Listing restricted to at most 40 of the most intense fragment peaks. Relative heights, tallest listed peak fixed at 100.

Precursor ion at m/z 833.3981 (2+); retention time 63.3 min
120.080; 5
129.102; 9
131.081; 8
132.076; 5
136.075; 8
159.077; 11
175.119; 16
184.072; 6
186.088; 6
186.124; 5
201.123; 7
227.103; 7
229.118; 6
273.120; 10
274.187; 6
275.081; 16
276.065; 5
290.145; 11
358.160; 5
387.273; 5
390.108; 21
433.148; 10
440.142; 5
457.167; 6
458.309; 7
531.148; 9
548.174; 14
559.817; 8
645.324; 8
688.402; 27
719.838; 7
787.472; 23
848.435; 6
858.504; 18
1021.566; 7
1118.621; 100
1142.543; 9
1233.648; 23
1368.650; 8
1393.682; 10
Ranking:
- SANC(cam)DPYAVTEAIVR (99%)
Modified residues: carbamidomethylation on C4
Calculated mass: 1664.7828 Da
Precursor error: -0.7 ppm
Bond coverage: 12 of 14
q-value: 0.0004
Termini: one end was not made by the enzyme
Residues the ladder does not order: S1-A2, T10-E11
Fragment annotation: 131.081: a(2), 136.075: imm. Y, 159.077: b(2), 175.119: y(1), 186.088: int(AN), 201.123: int(VT), 273.120: b(3), 274.187: y(2), 275.081: int(NC(cam)), 276.065: int(C(cam)D), 387.273: y(3), 390.108: int(NC(cam)D), 433.148: b(4), 458.309: y(4), 531.148: b(5)-NH3, 548.174: b(5), 559.817: y(10)++, 688.402: y(6), 787.472: y(7), 858.504: y(8), 1021.566: y(9), 1118.621: y(10), 1233.648: y(11), 1393.682: y(12)

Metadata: Species: Mus musculus. Sample details: material: brain tryptic digest; dose: 100 ng peptide injected. Digestion: trypsin. Note that the data were acquired on Q Exactive with HCD fragmentation.